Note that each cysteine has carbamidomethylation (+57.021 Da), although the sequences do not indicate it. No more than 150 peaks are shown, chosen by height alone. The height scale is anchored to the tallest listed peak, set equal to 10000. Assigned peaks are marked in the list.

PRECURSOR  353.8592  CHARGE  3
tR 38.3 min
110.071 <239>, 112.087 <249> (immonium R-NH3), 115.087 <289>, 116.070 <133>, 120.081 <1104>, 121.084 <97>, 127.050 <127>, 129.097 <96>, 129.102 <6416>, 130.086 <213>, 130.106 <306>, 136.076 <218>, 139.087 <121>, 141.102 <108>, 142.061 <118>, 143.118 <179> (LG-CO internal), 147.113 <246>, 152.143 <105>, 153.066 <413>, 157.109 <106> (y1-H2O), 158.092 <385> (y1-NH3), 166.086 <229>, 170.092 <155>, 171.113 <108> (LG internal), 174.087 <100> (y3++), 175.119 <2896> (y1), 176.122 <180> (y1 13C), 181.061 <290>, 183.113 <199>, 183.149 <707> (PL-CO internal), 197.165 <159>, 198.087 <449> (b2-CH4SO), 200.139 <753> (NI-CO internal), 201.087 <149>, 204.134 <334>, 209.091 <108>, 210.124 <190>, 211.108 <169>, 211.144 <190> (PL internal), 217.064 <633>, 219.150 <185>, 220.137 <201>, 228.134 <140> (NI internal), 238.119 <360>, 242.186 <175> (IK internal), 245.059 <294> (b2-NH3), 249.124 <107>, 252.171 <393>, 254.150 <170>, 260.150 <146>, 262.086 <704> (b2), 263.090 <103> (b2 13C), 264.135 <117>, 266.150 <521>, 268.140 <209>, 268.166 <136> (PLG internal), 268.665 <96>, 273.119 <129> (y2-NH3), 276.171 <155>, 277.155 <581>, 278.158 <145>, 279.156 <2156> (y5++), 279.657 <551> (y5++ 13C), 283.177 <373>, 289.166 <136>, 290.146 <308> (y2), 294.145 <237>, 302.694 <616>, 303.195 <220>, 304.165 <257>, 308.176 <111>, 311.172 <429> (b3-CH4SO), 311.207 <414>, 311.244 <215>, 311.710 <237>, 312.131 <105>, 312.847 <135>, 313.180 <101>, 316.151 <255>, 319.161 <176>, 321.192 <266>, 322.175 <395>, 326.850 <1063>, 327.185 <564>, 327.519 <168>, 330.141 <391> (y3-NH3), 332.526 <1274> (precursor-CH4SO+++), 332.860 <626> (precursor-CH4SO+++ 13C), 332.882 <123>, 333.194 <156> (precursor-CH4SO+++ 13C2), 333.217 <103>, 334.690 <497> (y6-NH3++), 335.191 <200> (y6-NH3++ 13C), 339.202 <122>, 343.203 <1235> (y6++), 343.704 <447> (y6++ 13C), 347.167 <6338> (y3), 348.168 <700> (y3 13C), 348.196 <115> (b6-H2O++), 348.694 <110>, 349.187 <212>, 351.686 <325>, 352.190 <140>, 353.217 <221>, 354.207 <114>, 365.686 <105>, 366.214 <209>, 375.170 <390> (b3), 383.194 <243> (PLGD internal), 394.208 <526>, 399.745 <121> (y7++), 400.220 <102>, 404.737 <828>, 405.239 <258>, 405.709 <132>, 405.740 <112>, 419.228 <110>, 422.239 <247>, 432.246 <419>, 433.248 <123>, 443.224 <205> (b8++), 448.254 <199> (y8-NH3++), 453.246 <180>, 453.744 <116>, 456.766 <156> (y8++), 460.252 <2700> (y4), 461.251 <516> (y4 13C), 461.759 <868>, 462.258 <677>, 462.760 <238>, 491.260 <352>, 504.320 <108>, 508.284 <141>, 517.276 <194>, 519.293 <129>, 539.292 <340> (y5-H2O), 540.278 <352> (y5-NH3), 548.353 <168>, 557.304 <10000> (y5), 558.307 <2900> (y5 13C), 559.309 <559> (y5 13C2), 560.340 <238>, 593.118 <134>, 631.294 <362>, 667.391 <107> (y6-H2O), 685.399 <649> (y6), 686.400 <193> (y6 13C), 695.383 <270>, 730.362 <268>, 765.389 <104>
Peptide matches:
  M(ox)NIKPLGDR | 99%
PTMs: oxidation on M1; Mass error: +1.4 ppm; Intensity explained: 58%; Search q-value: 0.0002; Order taken from the database: none

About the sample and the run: Protein digestion was performed with trypsin. Peptides were fragmented with HCD and the spectra were recorded on Orbitrap Exploris 480.